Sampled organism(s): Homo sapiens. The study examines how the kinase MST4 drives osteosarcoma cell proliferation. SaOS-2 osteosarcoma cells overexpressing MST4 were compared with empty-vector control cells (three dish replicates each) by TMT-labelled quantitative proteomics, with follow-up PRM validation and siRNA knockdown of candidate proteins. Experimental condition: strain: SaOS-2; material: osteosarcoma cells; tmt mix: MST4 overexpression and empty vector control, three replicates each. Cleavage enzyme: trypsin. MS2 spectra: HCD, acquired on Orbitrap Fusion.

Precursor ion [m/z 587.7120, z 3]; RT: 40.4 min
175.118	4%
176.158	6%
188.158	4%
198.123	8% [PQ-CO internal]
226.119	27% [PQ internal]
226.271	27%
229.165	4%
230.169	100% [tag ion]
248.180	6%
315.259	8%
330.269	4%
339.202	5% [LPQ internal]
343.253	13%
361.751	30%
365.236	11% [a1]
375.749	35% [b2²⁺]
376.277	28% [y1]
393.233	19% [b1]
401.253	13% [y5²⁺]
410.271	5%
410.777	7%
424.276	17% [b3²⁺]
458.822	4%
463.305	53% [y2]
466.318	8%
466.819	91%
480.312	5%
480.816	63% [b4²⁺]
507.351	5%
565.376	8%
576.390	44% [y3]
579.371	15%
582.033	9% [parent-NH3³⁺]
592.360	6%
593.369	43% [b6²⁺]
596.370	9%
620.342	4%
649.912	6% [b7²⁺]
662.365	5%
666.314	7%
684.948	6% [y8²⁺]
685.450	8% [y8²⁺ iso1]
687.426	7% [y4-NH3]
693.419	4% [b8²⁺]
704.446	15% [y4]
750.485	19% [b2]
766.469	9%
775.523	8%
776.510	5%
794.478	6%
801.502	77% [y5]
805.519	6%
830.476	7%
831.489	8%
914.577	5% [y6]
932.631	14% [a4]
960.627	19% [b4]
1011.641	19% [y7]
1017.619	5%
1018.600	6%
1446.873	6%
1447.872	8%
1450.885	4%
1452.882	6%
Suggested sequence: [TMT6plex]-YK[TMT6plex]PLPQISK[TMT6plex]
Chance of being right: 0.99
Other possibilities: nothing close
Molecular formula: C75[13C]12H144N15[15N]3O19
Monoisotopic mass: 1760.1169 Da
Precursor mass error: -1.5 ppm
Intensity explained: 65%
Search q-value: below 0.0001
Source protein: Phosphatidylinositol-3-phosphatase SAC1 (SACM1L, Q9NTJ5)
Taxon: Homo sapiens
Order taken from the database: none